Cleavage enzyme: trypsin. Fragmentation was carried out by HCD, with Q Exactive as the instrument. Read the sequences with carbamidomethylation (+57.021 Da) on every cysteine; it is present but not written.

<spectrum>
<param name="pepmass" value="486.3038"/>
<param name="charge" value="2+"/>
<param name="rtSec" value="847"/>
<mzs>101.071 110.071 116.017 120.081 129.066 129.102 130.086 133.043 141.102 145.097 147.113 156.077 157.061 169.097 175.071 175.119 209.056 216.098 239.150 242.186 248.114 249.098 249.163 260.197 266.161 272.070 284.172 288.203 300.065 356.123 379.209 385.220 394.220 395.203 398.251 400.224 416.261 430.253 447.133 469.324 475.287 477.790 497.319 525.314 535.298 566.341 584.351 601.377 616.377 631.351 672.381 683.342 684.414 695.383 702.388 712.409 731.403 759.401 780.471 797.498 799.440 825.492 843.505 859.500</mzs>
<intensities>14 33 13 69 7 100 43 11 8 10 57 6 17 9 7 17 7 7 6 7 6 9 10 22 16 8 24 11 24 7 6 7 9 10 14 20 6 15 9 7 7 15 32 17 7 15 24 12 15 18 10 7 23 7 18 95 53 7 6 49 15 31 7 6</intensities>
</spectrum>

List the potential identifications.
RQLVSQLK, 99%

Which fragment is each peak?
- 147.113: y1
- 260.197: y2
- 475.287: y4
- 398.251: b3
- 497.319: b4
- 249.163: b4++
- 584.351: b5
- 712.409: b6
- 825.492: b7
- 129.102: y1-H2O
- 130.086: y1-NH3
- 242.186: y2-H2O
- 566.341: b5-H2O
- 695.383: b6-NH3
- 469.324: a4
- 684.414: a6
- 797.498: a7
- 477.790: precursor-NH3++
- 101.071: Q immonium